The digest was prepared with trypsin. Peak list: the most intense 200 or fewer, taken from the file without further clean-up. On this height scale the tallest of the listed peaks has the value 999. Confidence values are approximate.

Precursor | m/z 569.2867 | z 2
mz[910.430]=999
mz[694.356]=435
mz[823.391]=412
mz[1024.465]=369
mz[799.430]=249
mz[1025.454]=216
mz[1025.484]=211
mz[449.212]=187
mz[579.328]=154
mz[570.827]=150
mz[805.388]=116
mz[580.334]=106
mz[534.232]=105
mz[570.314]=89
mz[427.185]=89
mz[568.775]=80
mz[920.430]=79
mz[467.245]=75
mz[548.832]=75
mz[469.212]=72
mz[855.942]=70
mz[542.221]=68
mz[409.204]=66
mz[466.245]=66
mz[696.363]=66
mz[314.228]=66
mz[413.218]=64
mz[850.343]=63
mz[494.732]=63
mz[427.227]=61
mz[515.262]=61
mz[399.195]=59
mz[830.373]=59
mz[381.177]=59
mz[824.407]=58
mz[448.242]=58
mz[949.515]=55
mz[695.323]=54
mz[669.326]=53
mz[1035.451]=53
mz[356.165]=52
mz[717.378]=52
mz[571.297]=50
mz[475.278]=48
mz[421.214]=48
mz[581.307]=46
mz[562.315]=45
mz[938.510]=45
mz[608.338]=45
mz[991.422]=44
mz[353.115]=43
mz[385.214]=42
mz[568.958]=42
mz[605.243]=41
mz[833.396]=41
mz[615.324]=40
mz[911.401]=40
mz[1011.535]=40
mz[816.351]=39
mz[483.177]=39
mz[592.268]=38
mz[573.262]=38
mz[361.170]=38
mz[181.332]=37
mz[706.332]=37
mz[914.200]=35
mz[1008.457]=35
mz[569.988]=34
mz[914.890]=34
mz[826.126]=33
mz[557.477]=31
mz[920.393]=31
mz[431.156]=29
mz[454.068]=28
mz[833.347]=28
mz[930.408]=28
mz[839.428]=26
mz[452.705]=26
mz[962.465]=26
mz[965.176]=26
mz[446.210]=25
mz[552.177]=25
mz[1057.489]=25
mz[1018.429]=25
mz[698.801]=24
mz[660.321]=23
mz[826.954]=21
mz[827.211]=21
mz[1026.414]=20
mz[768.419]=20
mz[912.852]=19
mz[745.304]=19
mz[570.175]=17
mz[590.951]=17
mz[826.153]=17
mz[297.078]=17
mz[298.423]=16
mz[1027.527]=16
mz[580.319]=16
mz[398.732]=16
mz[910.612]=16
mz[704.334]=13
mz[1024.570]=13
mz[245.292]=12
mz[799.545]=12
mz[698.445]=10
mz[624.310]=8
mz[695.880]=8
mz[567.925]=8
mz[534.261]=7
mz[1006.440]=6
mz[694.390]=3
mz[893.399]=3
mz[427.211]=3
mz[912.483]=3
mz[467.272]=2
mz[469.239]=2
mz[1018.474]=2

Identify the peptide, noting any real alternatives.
{"LNSEDIQYR": "confident"}

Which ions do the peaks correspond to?
b4-NH3 427.185; y3-NH3 449.212; y3 466.245; y4 579.328; y4 isotope 580.334; y5 694.356; y6-H2O 805.388; y6 823.391; y7-NH3 893.399; y7 910.430; y8 1024.465

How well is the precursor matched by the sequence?
By calculation the m/z is 569.2804, which means an error of +11.1 ppm.

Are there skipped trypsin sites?
None.

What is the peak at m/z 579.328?
The signal at m/z 579.328 is annotated y4: the last 4 residues (IQYR), charge 1+.